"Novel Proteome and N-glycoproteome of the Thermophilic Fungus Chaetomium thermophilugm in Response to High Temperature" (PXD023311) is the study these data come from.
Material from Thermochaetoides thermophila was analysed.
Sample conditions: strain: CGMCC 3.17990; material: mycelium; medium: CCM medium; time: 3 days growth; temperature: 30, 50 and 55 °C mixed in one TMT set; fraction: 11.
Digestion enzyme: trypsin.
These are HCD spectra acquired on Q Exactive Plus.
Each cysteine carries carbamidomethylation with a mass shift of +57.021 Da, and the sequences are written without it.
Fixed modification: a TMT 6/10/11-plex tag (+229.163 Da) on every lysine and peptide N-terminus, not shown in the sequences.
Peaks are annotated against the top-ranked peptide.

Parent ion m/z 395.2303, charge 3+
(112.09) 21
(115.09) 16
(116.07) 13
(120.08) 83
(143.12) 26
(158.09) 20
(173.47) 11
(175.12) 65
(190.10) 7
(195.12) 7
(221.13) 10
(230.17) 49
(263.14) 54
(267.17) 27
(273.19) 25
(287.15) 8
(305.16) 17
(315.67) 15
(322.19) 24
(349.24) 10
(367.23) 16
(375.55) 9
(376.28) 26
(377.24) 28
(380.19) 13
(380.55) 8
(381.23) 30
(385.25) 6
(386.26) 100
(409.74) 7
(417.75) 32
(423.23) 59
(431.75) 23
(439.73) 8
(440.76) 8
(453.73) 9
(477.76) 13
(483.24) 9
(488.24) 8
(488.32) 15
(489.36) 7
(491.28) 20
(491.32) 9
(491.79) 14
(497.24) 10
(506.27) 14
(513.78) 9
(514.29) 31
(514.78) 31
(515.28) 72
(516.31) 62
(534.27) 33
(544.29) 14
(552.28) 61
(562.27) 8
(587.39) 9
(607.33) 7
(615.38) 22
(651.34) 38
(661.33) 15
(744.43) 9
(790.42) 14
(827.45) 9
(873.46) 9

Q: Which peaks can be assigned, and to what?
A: 112.09 [Imm-R-NH3], 120.08 [Imm-F], 158.09 [y1-NH3], 175.12 [y1], 230.17 [whole tag], 267.17 [b2²⁺], 305.16 [y2-NH3], 322.19 [y2], 349.24 [a1], 377.24 [b1], 381.23 [b4²⁺], 423.23 [y3], 431.75 [b5²⁺], 516.31 [b2-NH3], 534.27 [y4-H2O], 552.28 [y4], 615.38 [b3-NH3], 651.34 [y5], 744.43 [b4-NH3], 790.42 [y6-NH3]

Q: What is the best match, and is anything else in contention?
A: FRVETFR
Est. probability: 0.99

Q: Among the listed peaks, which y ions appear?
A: y1, y2, y3, y4 and y5.